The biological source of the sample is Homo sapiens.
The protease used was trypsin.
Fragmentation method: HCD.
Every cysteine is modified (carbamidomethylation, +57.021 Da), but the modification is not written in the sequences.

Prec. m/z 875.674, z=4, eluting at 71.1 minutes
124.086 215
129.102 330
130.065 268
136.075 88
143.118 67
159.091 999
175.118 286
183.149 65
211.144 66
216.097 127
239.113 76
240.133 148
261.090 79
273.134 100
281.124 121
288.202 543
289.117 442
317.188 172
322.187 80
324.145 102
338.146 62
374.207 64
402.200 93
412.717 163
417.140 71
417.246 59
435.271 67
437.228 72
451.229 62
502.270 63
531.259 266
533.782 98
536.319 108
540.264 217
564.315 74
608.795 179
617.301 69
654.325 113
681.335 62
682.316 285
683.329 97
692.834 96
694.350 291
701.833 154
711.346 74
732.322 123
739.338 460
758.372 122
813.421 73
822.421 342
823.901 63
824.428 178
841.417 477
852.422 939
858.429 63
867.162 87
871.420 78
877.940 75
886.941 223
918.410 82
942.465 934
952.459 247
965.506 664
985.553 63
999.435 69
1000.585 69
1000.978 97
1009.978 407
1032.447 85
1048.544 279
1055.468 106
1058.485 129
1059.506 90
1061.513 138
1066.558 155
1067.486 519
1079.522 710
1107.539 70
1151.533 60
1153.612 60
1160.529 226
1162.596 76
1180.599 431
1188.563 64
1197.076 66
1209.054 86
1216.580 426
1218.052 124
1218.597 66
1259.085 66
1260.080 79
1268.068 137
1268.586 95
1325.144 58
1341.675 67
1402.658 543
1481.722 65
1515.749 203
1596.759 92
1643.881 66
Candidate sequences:
- [+42.0106]-YPIEHGIITNWDDMEKIWHHTFYNELR - 99%
Molecular formula: C162H227N41O45S
Intensity explained: 73%
Observed mass: 3498.667 Da
Order not shown by the fragments: Y1-H5, Y23-N24
Fragment ions:
136.075,immonium Y
159.091,immonium W
175.118,y1
183.149,PI-CO internal
211.144,PI internal
216.097,TN internal
239.113,HT internal
261.090,ME internal
288.202,y2
324.145,WH internal
417.140,WDD internal
417.246,y3
437.228,IWH internal
502.270,MEKI internal
531.259,y8-H2O++
533.782,b9++
540.264,y8++
608.795,y9++
654.325,a5
682.316,b5
692.834,y10-H2O++
694.350,y5
701.833,y10++
711.346,a6
739.338,b6
758.372,y11++
813.421,y12-H2O++
822.421,y12++
824.428,a7
841.417,y6
852.422,b7
877.940,y13-H2O++
886.941,y13++
942.465,y7
952.459,y14++
965.506,b8
1000.978,y15-H2O++
1009.978,y15++
1048.544,b9-H2O
1058.485,y16-H2O++
1061.513,y8-H2O
1066.558,b9
1067.486,y16++
1079.522,y8
1151.533,y17-H2O++
1160.529,y17++
1180.599,b10
1216.580,y9
1268.068,y19++
1402.658,y10
1515.749,y11